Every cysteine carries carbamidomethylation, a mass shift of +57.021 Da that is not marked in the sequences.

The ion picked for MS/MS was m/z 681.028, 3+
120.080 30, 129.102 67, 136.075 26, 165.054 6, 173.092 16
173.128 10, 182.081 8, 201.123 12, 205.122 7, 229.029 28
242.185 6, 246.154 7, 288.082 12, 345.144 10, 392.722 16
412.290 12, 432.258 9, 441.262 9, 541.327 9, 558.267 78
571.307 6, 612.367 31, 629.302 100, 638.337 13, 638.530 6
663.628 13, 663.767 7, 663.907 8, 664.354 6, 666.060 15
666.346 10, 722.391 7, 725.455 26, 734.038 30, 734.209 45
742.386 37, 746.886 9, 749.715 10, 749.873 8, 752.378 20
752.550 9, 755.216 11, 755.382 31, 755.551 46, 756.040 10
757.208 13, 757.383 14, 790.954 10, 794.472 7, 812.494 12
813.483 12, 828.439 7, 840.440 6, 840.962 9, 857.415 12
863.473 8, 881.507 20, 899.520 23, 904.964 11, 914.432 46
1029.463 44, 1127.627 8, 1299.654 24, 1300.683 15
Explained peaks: 136.075 [immonium Y]; 173.128 [internal LS-CO]; 182.081 [y_1]; 201.123 [internal LS]; 242.185 [b_2]; 288.082 [internal DGD]; 345.144 [y_2]; 412.290 [b_4]; 441.262 [b_9-H2O^2]; 541.327 [b_5]; 558.267 [y_4]; 612.367 [b_6]; 629.302 [y_5]; 725.455 [b_7]; 742.386 [y_6]; 794.472 [b_8-H2O]; 812.494 [b_8]; 840.440 [b_17-NH3^2]; 857.415 [y_7]; 881.507 [b_9-H2O]; 899.520 [b_9]; 914.432 [y_8]; 1029.463 [y_9]; 1127.627 [b_11]; 1299.654 [b_13]
First choice: KLAVEALSSLDGDLAGRYY
Probability: 0.90
Other candidates: none close
Calculated mass: 2040.0528 Da
Backbone bonds with an ion: 15 of 18
Protein match: Creatine kinase B-type (CKB, P12277)
Protein's organism: Homo sapiens
Observed mass: 2040.062 Da
Residues whose order the peaks leave open: K1-L2, A3-V4, G16-R17

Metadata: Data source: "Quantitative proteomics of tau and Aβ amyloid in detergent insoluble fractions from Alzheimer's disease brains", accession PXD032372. Organism of origin: Homo sapiens. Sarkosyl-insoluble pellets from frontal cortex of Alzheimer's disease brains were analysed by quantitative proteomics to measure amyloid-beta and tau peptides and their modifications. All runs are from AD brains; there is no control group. Experimental condition: material: frontal cortex; clinical group: Alzheimer's disease. Proteolysis was carried out with Lys-N. MS/MS on Orbitrap Eclipse, fragmentation by HCD.